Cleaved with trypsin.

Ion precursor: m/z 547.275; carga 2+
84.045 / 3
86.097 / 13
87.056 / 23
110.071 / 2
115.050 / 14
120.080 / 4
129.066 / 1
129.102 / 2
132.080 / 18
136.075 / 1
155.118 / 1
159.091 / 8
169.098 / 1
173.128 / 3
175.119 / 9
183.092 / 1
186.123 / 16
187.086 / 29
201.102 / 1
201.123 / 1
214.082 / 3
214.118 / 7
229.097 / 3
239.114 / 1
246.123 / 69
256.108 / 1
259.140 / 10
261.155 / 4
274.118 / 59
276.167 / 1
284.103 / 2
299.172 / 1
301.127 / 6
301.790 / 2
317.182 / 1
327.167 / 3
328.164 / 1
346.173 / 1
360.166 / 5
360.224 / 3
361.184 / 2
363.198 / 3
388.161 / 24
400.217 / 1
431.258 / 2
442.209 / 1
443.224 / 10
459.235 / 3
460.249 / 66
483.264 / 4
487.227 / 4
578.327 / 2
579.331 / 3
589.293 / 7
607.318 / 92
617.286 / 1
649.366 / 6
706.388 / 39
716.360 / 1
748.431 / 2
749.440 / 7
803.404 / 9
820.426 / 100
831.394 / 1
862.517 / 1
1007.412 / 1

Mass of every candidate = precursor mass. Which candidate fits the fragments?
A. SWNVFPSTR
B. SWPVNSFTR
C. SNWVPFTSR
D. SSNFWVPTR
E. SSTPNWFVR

The answer is A.

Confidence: 0.99
Ions assigned:
| m/z | ion |
|---|---|
| 87.056 | N immonium |
| 120.080 | F immonium |
| 159.091 | W immonium |
| 175.119 | y1 |
| 186.123 | int(NV-CO) |
| 214.118 | int(NV) |
| 246.123 | a2 |
| 256.108 | b2-H2O |
| 259.140 | y2-NH3 |
| 274.118 | b2 |
| 276.167 | y2 |
| 301.127 | int(WN) |
| 346.173 | y3-NH3 |
| 360.166 | a3 |
| 361.184 | int(NVF) |
| 363.198 | y3 |
| 388.161 | b3 |
| 443.224 | y4-NH3 |
| 459.235 | a4 |
| 460.249 | y4 |
| 487.227 | b4 |
| 607.318 | y5 |
| 706.388 | y6 |
| 803.404 | y7-NH3 |
| 820.426 | y7 |